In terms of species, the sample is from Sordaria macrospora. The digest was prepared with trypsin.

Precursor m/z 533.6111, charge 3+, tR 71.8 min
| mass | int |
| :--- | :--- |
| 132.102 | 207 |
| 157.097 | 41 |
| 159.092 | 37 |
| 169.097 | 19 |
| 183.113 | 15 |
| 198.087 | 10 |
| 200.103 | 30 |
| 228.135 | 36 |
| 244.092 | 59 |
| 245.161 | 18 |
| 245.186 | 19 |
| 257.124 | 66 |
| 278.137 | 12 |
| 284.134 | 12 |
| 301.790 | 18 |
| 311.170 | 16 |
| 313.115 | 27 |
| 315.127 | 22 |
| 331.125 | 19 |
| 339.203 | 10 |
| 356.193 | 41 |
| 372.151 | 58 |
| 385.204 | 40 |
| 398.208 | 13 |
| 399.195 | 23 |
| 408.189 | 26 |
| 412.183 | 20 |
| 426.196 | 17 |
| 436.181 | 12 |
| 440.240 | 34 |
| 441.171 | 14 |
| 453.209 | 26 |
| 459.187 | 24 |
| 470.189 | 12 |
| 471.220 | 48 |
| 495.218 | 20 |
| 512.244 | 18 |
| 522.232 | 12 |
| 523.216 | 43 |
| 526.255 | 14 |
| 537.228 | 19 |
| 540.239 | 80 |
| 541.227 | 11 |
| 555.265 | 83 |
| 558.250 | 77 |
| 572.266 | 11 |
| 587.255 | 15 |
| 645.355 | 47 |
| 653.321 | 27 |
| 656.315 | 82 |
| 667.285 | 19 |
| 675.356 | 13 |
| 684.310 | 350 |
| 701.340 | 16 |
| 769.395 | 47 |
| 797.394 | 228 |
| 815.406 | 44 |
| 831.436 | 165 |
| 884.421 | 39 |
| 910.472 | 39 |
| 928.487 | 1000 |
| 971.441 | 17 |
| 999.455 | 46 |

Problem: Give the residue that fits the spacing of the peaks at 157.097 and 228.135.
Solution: Measured gap 71.038 versus residue mass 71.037: a match to alanine (A).

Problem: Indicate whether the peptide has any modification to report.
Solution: No modifications to list.

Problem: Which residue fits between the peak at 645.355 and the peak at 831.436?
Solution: Taking the difference yields 186.081, in agreement with tryptophan (W), residue mass 186.079.

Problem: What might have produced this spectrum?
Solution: VGAQDSIPWRDELL (prob. 99%)

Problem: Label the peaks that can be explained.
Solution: 132.10 -> y1, 245.19 -> y2, 645.36 -> y5, 831.44 -> y6, 928.49 -> y7, 157.10 -> b2, 228.14 -> b3, 356.19 -> b4, 471.22 -> b5, 558.25 -> b6, 910.47 -> y7-H2O, 453.21 -> b5-H2O, 540.24 -> b6-H2O, 541.23 -> b6-NH3, 653.32 -> b7-H2O, 200.10 -> int(AQ), 244.09 -> int(QD), 257.12 -> int(GAQ), 313.12 -> int(QDS-H2O), 315.13 -> int(AQD), 331.13 -> int(QDS), 372.15 -> int(GAQD), 440.24 -> int(PWR), 555.27 -> int(PWRD), 587.26 -> int(WRDE), 684.31 -> int(PWRDE), 797.39 -> int(PWRDEL), 159.09 -> immonium W